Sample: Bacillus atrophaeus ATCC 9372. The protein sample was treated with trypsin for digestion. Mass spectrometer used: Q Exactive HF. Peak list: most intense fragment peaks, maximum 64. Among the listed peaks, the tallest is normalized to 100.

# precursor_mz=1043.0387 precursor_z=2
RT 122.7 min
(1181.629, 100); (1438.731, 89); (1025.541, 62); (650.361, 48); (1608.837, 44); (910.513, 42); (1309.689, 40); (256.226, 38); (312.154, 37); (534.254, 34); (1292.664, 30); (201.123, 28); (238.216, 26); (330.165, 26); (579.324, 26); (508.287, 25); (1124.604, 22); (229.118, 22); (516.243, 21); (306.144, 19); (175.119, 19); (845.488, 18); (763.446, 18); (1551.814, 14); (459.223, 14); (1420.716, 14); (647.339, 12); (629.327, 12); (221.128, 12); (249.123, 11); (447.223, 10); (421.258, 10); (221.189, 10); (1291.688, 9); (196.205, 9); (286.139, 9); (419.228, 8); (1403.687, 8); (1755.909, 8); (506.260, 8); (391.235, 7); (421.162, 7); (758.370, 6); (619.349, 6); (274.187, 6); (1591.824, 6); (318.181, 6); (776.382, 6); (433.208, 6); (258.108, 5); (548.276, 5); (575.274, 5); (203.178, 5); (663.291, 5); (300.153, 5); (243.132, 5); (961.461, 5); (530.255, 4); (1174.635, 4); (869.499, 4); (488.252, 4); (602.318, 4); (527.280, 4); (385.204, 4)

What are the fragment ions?
y1+ +R (175.119) | y2+ +V (274.187) | y3+ +F (421.258) | y4+ +S (508.287) | y5+ +A (579.324) | y6+ +A (650.361) | y7+ +I (763.446) | y8+ +F (910.513) | y9+ +D (1025.541) | y10+ +V (1124.604) | y11+ +G (1181.629) | y12+ +Q (1309.689) | y13+ +E (1438.731) | y14+ +I (1551.814) | y15+ +G (1608.837) | y16+ +F (1755.909) | b2+ +DI (229.118) | b3+ +T (330.165) | b5+ +FG (534.254) | b6+ +I (647.339) | b7+ +E (776.382) | b9+ +QG (961.461) | y12-H2O+ (1291.688) | y12-NH3+ (1292.664) | y13-H2O+ (1420.716) | b3-H2O+ (312.154) | b4-H2O+ (459.223) | b5-H2O+ (516.243) | b6-H2O+ (629.327) | b7-H2O+ (758.370) | a2+ (201.123) | a5+ (506.260) | int TF-CO (221.128) | int IE (243.132) | int TF (249.123) | int EQ (258.108) | int GIE (300.153) | int TFG (306.144) | int FGI (318.181) | int ITFG (419.228) | int FGIE (447.223)

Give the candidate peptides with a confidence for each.
1) DITFGIEQGVDFIAASFVR (confidence 99%)

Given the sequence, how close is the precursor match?
Calc. m/z 1043.0362, error +2.4 ppm.

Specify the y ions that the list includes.
y1, y2, y3, y4, y5, y6, y7, y8, y9, y10, y11, y12, y13, y14, y15 and y16.